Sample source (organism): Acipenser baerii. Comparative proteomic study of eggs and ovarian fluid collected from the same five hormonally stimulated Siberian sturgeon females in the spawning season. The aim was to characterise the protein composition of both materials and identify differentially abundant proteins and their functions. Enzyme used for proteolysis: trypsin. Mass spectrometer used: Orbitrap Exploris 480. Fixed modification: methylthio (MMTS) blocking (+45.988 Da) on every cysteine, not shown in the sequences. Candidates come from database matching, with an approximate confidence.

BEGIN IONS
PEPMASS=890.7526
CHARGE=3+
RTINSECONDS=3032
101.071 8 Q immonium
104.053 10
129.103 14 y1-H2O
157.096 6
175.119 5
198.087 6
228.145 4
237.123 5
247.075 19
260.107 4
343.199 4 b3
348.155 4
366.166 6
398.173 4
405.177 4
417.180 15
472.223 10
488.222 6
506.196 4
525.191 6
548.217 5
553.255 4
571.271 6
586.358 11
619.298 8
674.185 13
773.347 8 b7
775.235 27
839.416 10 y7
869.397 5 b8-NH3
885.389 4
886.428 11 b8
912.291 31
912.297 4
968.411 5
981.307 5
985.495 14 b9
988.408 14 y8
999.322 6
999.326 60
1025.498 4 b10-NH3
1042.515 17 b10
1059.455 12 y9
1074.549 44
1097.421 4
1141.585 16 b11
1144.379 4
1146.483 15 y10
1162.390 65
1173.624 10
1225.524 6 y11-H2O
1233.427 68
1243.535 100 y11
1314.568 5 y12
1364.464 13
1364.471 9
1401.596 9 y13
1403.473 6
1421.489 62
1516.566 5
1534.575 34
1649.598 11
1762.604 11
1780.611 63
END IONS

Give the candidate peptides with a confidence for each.
VKDDSNNLVGVQSAPSACGYTLEEK
How sure: 99%
Likely co-fragmented peptide: MDIGMAYSHTCSNCR, charge 2, m/z 890.82; its peaks: y1 175.119 | b2 247.075 | b4 417.180 | y4 525.191 | b5 548.217 | y5 674.185 | y6 775.235 | y7 912.297 | y8 999.326 | y9 1162.390 | y10 1233.427 | y11 1364.471 | y12 1421.489 | y13 1534.575 | y14 1649.598